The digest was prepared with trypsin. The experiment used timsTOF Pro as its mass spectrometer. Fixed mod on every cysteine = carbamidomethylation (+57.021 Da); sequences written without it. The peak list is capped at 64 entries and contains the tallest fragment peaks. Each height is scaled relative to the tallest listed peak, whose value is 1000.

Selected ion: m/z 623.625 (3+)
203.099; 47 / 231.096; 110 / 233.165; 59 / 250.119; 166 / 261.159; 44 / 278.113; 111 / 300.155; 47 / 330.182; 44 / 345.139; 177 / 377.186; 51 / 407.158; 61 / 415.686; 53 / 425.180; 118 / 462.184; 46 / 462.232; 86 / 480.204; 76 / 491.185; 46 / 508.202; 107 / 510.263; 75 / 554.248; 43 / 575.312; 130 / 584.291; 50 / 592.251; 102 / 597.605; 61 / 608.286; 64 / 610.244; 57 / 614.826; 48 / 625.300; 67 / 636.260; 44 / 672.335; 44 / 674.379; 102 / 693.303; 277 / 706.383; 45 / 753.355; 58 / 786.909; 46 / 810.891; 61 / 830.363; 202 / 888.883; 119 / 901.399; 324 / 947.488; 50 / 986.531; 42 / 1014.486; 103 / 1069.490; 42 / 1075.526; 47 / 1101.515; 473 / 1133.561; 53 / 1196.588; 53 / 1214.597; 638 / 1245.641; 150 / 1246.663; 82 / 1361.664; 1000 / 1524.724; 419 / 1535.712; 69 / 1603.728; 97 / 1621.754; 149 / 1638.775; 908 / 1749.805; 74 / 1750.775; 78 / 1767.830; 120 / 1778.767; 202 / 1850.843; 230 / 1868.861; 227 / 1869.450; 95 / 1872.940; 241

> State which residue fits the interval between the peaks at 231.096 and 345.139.
Gap of 114.043 observed, consistent with residue mass 114.043 for asparagine (N).

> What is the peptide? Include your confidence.
TENYFLSIAHTSENDK
P(correct): 99%

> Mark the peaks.
a2 = 203.099, b2 = 231.096, int(FL-CO) = 233.165, int(NY-CO) = 250.119, int(FL) = 261.159, int(NY) = 278.113, b3 = 345.139, int(ENY) = 407.158, y7++ = 415.686, int(NYF) = 425.180, b4 = 508.202, y5 = 592.251, y12-H2O++ = 672.335, y6 = 693.303, y14-H2O++ = 810.891, y7 = 830.363, y8 = 901.399, y9 = 1014.486, y10 = 1101.515, y11-H2O = 1196.588, y11 = 1214.597, y12 = 1361.664, y13 = 1524.724, y14-NH3 = 1621.754, y14 = 1638.775, y15-H2O = 1749.805, y15-NH3 = 1750.775, p = 1868.861

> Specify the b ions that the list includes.
b2, b3 and b4.

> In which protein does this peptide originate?
UPF0674 endoplasmic reticulum membrane protein YNR021W (YNR021W, P53723), residues 208 to 223.